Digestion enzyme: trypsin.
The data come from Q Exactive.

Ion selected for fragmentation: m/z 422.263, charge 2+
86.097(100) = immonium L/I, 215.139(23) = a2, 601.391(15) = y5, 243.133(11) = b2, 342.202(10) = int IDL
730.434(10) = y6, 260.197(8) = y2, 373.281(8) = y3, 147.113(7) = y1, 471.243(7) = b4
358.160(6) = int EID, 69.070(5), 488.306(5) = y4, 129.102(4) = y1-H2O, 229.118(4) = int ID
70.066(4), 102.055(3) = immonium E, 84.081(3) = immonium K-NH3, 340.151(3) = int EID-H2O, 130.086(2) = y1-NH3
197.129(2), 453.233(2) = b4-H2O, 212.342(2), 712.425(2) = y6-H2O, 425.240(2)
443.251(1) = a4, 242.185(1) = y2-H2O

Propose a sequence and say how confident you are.
* IEIDLLK: confident, 99%

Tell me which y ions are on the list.
y1, y2, y3, y4, y5 and y6.